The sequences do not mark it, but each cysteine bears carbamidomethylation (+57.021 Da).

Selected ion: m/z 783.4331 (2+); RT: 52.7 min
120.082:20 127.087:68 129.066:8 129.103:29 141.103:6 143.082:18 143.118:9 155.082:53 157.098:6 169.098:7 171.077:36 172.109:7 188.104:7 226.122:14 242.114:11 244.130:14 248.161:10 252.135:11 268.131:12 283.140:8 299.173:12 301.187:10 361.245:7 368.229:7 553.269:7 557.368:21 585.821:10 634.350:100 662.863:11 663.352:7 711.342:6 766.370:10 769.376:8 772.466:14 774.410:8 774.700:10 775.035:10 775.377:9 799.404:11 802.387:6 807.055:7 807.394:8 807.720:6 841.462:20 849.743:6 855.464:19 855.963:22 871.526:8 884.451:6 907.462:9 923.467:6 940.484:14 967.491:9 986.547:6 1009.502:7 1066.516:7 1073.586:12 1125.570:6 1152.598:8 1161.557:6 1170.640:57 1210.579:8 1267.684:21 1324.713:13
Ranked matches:
#1 AGIGPPSDVSQPVLTK, probability 0.99
Explained intensity: 38%
Backbone bonds with an ion: 11 of 15
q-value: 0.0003
Protein match: Titin (TTN, A0ABM5EUM0)
Protein positions: 22726-22741
Protein's organism: Pogona vitticeps
Order not fixed by the main ion series: A1-G2, S10-Q11, P12-V13, T15-K16
Matched peaks:
* 248.161 = y2 +TK
* 361.245 = y3 +L
* 557.368 = y5 +PV
* 772.466 = y7 +SQ
* 871.526 = y8 +V
* 986.547 = y9 +D
* 1073.586 = y10 +S
* 1170.640 = y11 +P
* 585.821 = y11^2
* 1267.684 = y12 +P
* 634.350 = y12^2
* 1324.713 = y13 +G
* 662.863 = y13^2
* 129.066 = b2 +AG
* 299.173 = b4 +IG
* 1009.502 = b11
* 129.103 = y1-H2O
* 252.135 = GPP internal

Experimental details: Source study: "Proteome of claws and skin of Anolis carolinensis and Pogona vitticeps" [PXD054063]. Organisms in this study: Anolis carolinensis and Pogona vitticeps. The sample: material: back skin. The proteins underwent trypsin digestion. Fragmentation by HCD; spectra measured on Orbitrap Exploris 480.